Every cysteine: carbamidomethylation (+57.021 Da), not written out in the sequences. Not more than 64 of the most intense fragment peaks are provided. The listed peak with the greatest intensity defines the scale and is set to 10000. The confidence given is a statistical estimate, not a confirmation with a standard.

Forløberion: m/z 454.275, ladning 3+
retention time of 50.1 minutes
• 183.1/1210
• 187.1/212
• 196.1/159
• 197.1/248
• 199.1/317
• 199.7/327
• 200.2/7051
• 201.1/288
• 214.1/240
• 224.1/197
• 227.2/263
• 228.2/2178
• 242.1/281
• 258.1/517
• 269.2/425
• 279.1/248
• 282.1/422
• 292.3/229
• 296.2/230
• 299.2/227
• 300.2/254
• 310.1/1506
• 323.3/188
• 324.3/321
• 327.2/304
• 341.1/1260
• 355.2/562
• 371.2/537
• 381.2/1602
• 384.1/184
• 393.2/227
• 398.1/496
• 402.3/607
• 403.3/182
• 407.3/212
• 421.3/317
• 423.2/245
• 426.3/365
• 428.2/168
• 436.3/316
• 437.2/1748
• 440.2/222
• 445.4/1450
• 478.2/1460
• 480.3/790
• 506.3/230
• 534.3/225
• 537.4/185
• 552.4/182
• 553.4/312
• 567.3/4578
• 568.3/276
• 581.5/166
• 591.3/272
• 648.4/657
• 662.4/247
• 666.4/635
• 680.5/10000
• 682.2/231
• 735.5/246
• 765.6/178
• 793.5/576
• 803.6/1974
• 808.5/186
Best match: AAVLAAALLSSFAR
Probability correct: 90%
Matched intensity: 40%
Bond coverage: 8 of 13
Taxon: Mus musculus
Specificity: one end was not made by the enzyme
Assigned peaks:
ion	m/z
y3	393.2
y4	480.3
y5	567.3
y6	680.5
y7	793.5
b3	242.1
b4	355.2
b5	426.3
y2-H2O	228.2
y6-H2O	662.4
b8²⁺ or y6²⁺	341.1

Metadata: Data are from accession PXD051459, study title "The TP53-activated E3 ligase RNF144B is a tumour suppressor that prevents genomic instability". The sample is from Mus musculus. Cleaved with trypsin. The mass spectrometer used was Orbitrap Eclipse, with HCD as the fragmentation method. Fragment tolerance: 0.5 m/z.